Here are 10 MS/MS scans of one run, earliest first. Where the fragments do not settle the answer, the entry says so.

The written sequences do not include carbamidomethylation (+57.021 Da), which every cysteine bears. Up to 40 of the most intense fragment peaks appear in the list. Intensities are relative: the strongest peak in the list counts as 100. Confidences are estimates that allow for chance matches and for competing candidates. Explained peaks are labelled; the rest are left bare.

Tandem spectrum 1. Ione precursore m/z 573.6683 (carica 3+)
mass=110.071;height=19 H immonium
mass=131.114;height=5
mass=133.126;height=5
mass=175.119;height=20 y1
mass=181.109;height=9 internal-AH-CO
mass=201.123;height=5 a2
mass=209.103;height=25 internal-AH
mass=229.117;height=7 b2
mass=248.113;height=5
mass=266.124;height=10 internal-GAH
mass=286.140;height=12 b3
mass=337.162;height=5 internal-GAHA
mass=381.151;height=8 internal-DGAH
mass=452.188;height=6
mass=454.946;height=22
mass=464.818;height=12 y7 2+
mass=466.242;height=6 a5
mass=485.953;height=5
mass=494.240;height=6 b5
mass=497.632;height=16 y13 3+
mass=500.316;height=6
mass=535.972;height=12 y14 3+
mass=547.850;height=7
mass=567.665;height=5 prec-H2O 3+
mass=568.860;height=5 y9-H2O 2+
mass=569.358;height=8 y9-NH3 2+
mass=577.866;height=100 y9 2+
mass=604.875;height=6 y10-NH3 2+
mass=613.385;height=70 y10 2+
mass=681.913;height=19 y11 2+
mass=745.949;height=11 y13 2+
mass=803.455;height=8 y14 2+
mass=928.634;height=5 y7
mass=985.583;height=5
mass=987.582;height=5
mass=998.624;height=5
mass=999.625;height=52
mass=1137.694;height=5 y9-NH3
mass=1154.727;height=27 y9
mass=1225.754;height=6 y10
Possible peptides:
1. LDGAHAPELTK(+28.03)K(+28.03)VQR (confidence 0.85)

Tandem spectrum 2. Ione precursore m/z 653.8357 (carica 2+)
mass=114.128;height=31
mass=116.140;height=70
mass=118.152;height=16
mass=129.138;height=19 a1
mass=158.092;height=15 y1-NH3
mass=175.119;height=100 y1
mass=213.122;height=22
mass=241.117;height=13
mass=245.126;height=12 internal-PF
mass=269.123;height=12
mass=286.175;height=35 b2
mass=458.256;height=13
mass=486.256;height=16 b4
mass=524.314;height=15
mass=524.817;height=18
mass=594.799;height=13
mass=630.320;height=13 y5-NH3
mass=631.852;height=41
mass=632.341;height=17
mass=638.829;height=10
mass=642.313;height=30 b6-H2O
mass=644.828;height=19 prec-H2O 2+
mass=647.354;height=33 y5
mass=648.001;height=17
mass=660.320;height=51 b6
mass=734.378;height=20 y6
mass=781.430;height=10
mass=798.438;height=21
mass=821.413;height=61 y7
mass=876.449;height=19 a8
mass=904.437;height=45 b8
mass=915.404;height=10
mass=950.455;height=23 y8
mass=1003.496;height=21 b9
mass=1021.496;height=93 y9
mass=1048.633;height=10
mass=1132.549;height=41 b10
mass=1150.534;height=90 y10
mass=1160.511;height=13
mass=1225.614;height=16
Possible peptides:
1. (+28.03)-KEAESSPFVER (confidence 0.65)
2. K(+28.03)EAESSPFVER (confidence 0.25)
These differ only in where the modification sits.

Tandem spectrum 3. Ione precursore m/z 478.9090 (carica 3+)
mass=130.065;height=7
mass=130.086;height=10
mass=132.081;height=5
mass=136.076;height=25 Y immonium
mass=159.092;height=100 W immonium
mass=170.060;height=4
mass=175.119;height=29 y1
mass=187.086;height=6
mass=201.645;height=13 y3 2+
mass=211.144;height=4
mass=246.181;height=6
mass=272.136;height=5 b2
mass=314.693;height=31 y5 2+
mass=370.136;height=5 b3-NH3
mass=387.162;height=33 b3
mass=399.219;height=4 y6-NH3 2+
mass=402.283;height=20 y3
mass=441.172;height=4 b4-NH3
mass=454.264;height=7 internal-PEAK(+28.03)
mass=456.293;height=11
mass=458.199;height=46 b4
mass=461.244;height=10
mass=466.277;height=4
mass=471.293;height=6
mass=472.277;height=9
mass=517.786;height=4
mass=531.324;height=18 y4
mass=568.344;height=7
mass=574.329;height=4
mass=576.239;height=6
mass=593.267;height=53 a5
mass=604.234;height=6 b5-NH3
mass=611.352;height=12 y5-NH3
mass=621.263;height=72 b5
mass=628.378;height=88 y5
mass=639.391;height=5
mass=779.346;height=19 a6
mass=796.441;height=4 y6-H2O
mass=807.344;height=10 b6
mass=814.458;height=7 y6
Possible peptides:
1. RDDAYWPEAK(+28.03)R (confidence 0.90)

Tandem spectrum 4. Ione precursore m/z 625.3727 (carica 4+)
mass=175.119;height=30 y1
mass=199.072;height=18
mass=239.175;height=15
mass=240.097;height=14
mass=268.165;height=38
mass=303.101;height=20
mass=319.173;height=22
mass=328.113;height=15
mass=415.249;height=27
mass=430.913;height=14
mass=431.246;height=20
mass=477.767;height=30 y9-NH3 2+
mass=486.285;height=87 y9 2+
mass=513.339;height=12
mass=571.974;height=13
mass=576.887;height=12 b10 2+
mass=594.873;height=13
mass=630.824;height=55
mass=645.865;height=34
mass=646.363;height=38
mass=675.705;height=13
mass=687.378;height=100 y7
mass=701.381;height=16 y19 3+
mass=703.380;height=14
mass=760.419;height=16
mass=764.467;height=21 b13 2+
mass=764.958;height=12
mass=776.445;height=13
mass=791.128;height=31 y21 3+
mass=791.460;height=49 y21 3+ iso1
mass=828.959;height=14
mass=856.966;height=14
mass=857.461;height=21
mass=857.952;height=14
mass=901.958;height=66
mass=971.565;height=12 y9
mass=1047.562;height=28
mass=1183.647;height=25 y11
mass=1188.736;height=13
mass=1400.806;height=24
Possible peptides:
1. (+28.03)-VK(+28.03)IVTVK(+28.03)TQAYPDQK(+28.03)PGTSGLR (confidence 0.40)

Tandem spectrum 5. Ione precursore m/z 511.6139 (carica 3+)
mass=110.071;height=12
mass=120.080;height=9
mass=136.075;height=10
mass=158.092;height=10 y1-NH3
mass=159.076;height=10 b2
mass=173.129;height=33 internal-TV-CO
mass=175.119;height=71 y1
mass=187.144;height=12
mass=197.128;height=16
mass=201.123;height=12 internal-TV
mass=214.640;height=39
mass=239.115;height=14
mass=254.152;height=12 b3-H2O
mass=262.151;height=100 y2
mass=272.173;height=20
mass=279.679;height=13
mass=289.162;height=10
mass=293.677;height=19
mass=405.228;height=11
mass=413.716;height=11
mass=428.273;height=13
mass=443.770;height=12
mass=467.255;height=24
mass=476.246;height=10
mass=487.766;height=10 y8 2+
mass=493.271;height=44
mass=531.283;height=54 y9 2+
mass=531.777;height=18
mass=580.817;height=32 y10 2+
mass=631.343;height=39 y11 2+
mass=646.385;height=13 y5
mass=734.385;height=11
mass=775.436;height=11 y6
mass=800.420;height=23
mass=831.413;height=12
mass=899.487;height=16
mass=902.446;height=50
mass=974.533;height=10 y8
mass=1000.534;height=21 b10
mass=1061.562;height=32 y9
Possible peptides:
1. GTITVSAQELK(+28.03)DSR (confidence 0.85)

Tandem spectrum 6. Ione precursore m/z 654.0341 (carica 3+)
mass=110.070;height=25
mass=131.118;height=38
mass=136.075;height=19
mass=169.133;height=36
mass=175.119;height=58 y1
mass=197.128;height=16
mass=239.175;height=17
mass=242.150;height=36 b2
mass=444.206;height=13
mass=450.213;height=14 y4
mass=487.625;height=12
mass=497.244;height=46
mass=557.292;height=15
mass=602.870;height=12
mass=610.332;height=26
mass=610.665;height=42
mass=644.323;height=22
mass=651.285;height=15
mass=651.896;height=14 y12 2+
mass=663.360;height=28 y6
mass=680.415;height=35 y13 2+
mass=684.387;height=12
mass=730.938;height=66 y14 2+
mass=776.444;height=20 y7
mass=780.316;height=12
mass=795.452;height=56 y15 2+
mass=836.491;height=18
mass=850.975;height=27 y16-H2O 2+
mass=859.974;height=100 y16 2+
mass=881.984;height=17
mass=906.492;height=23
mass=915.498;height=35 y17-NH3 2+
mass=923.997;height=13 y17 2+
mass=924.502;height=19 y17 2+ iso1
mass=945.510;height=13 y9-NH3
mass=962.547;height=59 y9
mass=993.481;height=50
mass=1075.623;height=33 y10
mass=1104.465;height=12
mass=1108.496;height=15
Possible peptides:
1. LQEETGAK(+28.03)ISVLGK(+28.03)GSMR (confidence 0.85)

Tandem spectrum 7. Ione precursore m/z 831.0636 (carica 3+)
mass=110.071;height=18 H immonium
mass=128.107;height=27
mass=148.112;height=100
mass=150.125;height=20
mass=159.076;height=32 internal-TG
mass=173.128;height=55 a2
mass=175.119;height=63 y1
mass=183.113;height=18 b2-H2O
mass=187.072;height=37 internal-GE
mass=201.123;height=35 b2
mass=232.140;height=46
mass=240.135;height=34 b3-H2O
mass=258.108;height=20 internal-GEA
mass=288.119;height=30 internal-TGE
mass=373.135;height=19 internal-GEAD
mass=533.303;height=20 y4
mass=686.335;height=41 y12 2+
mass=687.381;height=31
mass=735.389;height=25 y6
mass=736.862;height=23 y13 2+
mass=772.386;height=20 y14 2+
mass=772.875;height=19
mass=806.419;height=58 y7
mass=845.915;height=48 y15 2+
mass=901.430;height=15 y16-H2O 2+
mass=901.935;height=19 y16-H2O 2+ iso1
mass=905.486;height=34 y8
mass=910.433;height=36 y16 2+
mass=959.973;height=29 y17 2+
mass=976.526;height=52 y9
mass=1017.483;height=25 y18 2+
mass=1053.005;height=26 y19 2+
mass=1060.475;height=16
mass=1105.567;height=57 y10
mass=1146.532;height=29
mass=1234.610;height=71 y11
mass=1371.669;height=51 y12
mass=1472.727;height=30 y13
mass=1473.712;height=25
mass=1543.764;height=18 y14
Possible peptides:
1. VTGEADVEFATHEEAVAAMSK(+28.03)DR (confidence 0.85)

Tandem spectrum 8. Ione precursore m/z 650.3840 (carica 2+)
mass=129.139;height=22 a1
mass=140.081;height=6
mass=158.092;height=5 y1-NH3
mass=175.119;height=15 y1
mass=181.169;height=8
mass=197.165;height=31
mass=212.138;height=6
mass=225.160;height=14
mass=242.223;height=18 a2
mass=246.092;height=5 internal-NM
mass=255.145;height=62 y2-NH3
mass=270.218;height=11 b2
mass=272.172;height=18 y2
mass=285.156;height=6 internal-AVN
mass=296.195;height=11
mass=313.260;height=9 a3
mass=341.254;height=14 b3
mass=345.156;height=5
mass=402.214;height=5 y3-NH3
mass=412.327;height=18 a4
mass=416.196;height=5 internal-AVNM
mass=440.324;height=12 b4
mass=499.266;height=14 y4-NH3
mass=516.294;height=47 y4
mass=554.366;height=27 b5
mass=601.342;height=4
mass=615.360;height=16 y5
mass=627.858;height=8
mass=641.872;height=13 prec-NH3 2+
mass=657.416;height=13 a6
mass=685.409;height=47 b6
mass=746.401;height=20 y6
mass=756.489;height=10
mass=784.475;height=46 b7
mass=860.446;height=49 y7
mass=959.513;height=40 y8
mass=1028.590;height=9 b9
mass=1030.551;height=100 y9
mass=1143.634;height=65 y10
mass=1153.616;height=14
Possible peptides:
1. K(+28.03)LAVNMVPFPR (confidence 0.50)
2. (+28.03)-KLAVNMVPFPR (confidence 0.40)
These differ only in where the modification sits.

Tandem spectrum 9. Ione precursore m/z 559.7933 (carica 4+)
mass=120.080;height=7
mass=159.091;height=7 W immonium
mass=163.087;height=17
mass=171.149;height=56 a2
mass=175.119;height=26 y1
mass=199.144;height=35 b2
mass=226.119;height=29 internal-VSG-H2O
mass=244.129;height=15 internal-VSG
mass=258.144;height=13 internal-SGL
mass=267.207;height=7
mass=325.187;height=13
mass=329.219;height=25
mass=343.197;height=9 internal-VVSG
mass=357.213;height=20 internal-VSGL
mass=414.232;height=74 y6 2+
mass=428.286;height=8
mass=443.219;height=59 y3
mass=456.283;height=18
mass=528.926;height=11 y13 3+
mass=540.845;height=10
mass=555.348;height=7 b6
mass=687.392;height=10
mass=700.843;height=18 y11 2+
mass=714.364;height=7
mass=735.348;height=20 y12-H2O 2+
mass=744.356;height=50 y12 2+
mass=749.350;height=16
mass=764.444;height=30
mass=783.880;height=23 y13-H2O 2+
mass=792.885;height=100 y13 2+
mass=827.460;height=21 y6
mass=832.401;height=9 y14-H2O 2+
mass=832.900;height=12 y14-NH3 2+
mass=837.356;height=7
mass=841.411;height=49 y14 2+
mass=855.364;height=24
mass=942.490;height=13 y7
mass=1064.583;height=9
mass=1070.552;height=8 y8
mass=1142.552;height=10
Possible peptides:
1. VVVSGLPPSGSWQDLK(+28.03)DHMR (confidence 0.85)

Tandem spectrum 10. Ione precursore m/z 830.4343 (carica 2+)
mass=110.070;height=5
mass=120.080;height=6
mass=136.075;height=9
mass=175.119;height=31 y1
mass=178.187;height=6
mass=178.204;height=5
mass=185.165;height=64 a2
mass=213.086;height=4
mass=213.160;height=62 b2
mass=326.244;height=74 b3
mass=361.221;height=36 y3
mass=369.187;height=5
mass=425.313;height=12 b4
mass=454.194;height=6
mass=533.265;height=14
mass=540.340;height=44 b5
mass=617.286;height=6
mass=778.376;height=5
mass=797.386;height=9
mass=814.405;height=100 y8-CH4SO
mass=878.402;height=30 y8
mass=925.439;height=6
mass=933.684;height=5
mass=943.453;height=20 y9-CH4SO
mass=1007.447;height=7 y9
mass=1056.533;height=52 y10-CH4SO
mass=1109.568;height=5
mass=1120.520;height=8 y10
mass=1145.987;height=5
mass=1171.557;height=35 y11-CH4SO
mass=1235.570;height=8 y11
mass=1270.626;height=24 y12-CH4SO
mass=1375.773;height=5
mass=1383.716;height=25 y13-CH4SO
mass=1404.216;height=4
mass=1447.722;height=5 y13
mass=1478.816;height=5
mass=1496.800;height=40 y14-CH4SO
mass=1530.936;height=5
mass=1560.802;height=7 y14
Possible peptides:
1. (+28.03)-AILVDLEPGTM(+15.99)DSVR (confidence 0.90)

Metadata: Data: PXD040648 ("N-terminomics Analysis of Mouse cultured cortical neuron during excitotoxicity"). Species of origin: Mus musculus. Conditions of this sample: strain: C57BL/6; material: primary cortical neurons (embryonic, 7 days in vitro); medium: neurobasal medium with B27; extract: N-terminal peptide enrichment (TAILS); fraction: fraction 2. Peptides were produced with trypsin as the protease. MS2 spectra: HCD, acquired on LTQ Orbitrap.